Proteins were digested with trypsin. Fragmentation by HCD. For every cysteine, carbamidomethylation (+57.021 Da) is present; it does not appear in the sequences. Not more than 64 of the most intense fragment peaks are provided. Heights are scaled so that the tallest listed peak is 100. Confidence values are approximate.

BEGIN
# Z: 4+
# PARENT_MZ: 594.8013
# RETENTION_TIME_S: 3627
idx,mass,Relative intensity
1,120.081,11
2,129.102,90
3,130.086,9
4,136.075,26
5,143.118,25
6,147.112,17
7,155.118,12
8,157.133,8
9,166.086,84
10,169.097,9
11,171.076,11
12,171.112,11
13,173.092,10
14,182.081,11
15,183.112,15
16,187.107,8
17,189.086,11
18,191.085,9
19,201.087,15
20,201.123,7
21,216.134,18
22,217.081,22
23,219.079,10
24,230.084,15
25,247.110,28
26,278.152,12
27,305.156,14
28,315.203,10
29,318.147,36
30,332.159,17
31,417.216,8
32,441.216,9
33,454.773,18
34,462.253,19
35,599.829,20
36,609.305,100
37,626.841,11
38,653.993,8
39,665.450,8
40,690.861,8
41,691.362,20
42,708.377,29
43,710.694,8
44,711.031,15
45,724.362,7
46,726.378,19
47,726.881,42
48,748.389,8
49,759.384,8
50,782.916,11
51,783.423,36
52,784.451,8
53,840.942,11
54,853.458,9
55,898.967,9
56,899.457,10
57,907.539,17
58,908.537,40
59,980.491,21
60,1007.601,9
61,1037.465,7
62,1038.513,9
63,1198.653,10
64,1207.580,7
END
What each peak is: y_1 +K at 147.11, y_2 +M at 278.15, y_3 +Y at 441.22, y_5 +PA at 609.31, y_5++ at 305.16, y_6 +V at 708.38, y_8++ +SK at 462.25, y_13++ at 748.39, y_17++ at 980.49, y_17+++ at 653.99, y_19+++ +AV at 710.69, b_2 +VM(+15.99) at 247.11, b_3 +A at 318.15, b_4 +V at 417.22, y_1-H2O at 129.10, y_1-NH3 at 130.09, b_2-CH4SO at 183.11, int. SVK at 315.20, int. PAY at 332.16, imm. Y at 136.08, y_19+++ iso1 at 711.03
Proposed peptides:
1. VM(+15.99)AVYDSVKDITDSKVPAYMK | 99%
PTMs: oxidation on M2; Explained intensity: 43%; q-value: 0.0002; Residues whose order the peaks leave open: V1-M2, Y5-V8, K9-D13, S14-K15, P17-A18